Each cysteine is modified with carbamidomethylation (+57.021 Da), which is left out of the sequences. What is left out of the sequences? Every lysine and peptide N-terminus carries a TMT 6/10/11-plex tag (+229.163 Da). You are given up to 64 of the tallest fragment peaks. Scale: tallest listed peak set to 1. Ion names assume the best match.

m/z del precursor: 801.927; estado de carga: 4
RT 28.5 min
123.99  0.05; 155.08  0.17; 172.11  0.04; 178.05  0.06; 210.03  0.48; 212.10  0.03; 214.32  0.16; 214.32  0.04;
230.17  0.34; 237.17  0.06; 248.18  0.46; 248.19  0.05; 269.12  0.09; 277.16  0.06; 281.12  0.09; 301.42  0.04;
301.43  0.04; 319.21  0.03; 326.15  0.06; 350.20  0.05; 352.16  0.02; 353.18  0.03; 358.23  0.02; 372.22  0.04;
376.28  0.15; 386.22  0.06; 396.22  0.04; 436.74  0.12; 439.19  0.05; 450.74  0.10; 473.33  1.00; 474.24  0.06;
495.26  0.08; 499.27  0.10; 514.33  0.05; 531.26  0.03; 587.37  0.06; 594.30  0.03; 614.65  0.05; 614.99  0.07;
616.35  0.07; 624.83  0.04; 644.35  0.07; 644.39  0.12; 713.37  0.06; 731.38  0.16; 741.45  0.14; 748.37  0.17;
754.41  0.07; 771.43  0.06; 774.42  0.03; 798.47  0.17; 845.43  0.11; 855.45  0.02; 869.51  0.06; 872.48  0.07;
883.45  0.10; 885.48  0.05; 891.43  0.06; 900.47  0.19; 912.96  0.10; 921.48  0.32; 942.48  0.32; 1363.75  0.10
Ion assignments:
y1	376.28
y2	473.33
y2(2+)	237.17
y3	587.37
y4	644.39
y5	741.45
y6	798.47
y7	869.51
y13	1363.75
b1	358.23
b2	514.33
b4	771.43
b4(2+)	386.22
b5	900.47
b5(2+)	450.74
b6(2+)	499.27
b9(2+)	624.83
b14(2+)	921.48
b14(3+)	614.65
y14-NH3(2+)	731.38
b4-NH3	754.41
b5-NH3	883.45
b13-NH3(2+)	855.45
b14-NH3(2+)	912.96
a5	872.48
int(PG)	155.08
int(NP)	212.10
int(PGN)	269.12
int(GPGN)	326.15
int(PPAS)	353.18
int(PPASAA)	495.26
int(PQRPD)	594.30
whole tag	230.17
b14(3+) iso1	614.99
What it could be:
  QRQEEPPPGPQRPDPPASAAAGPGNPK: firm
PTMs: only the fixed ones
Intensity explained: 59%
Bond coverage: 14 of 26
Protein match: Telomerase RNA component interacting RNase (Trir, Q9D735)
Residues: 75-101
Taxon: Mus musculus

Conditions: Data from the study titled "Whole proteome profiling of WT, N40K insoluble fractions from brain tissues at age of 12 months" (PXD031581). Species of origin: Mus musculus. Protease for the digest: trypsin. Spectra from Q Exactive HF, fragmentation method HCD.